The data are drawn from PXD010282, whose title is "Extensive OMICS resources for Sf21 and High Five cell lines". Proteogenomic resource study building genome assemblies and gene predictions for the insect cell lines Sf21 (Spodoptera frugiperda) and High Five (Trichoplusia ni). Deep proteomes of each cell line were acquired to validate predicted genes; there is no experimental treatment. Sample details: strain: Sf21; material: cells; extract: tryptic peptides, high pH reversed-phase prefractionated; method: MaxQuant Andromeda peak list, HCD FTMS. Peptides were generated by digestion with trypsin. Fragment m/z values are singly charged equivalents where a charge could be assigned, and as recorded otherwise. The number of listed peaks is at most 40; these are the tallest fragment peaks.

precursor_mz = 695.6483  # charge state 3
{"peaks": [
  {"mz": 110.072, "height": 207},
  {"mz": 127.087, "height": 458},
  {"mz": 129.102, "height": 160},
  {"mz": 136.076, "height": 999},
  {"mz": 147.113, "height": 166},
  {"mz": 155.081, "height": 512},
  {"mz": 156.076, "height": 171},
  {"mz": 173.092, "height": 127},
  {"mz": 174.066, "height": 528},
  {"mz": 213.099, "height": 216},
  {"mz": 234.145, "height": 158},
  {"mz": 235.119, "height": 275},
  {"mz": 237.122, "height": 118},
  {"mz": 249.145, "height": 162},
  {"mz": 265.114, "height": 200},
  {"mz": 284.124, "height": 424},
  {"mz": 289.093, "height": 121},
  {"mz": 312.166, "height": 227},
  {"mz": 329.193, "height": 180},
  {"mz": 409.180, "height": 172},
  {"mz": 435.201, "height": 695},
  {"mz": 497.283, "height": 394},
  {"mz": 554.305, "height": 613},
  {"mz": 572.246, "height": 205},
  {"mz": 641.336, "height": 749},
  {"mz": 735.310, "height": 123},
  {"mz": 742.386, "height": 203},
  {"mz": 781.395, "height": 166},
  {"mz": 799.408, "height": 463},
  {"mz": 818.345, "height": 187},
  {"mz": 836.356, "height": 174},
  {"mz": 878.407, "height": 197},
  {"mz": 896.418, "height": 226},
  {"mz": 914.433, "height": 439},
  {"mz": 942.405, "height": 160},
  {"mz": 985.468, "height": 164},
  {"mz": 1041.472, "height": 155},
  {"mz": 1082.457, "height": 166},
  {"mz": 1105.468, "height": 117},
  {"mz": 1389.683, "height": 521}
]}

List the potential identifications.
SSPHYYTYTADGTSGPAGPR
Reliability: 0.99
Also possible: n/a

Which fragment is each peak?
ion	m/z
imm. H	110.07
internal GP-CO	127.09
imm. Y	136.08
internal GP	155.08
internal TA	173.09
internal PH	235.12
y_5²⁺	249.15
y_3-NH3	312.17
y_3	329.19
b_4	409.18
y_5	497.28
y_6	554.31
b_5	572.25
y_7	641.34
b_6	735.31
y_8	742.39
y_9-H2O	781.40
y_9	799.41
b_7-H2O	818.35
b_7	836.36
y_10-H2O	896.42
y_10	914.43
y_11	985.47
b_9-H2O	1082.46